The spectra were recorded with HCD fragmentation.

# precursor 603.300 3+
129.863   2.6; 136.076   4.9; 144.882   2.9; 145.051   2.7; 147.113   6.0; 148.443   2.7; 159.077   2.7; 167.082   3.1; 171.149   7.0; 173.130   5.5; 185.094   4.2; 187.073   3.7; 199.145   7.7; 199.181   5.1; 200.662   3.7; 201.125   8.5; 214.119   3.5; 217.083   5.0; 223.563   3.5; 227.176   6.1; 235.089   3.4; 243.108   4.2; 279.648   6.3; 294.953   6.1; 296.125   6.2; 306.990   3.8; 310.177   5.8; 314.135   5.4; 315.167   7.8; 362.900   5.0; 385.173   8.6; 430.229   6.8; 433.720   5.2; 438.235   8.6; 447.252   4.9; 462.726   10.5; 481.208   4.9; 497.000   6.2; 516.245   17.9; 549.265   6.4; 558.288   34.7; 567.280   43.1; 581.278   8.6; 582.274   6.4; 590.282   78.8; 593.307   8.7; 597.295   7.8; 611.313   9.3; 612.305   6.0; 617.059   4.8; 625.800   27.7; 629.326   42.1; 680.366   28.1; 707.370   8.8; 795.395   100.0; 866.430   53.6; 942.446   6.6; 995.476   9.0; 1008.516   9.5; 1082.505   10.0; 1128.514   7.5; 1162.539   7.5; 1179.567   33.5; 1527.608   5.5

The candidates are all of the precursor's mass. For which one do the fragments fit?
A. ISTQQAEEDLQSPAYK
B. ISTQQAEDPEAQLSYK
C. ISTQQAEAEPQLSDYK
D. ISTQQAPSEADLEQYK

ISTQQAPSEADLEQYK (D).

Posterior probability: 90%
Peak labels:
y6	795.395
y10(2+)	590.282
y7	866.430
y4	567.280
b6	629.326
b5	558.288
y10	1179.567
y5	680.366
y11(2+)	625.800
y9	1082.505
b6-H2O	611.313
y8	995.476
y3	438.235
APSE internal	385.173
y10-H2O(2+)	581.278
b2	201.125
prec-H2O(3+)	597.295
y10-NH3	1162.539
b11	1128.514
b4	430.229
b9	942.446
y4-H2O	549.265
PSE-H2O internal	296.125
b6-NH3	612.305
y1	147.113
y2	310.177
a2	173.130
PSE internal	314.135
y7(2+)	433.720
SE internal	217.083
imm Y	136.076
PS internal	185.094
AD internal	187.073
PS-H2O internal	167.082
AD-CO internal	159.077